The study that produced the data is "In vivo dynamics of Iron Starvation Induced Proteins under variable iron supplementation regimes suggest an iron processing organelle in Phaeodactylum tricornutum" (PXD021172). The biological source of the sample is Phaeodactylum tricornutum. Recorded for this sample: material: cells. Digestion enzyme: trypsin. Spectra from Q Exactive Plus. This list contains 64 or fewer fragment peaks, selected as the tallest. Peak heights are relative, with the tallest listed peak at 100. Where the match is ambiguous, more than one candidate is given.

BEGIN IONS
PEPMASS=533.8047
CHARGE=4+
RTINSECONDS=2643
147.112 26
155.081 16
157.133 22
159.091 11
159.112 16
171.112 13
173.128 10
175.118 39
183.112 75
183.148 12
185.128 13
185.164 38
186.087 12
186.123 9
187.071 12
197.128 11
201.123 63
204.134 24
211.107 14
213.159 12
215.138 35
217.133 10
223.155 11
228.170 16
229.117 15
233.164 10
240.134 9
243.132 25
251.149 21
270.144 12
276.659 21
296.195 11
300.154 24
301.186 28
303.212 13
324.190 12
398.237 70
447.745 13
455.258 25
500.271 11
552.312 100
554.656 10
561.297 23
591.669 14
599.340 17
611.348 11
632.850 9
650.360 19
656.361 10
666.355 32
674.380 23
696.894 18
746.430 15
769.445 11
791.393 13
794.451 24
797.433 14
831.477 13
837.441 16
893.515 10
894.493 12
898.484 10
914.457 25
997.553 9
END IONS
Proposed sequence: EVIEGIVKEELVKNPGPPGK (high)
Formula: C96H162N24O30; Explained intensity: 59%; Cleavages seen: 15 of 19; Observed mass: 2131.190 Da
Assignments: y1 (147.112), y2 (204.134), y3 (301.186), y4 (398.237), y5 (455.258), y6 (552.312), y6^2 (276.659), y7 (666.355), y8 (794.451), y9 (893.515), y12^2 (632.850), y13^2 (696.894), y14^2 (746.430), y16^2 (831.477), y16^3 (554.656), b2 (229.117), b9 (997.553), b17^3 (611.348), y2-H2O (186.123), b2-H2O (211.107), b3-H2O (324.190), a2 (201.123), PG internal (155.081), GI internal (171.112), VI-CO internal (185.164), EG internal (187.071), VI internal (213.159), IE-CO internal (215.138), VK internal (228.170), IE internal (243.132), IEG internal (300.154), KEEL internal (500.271)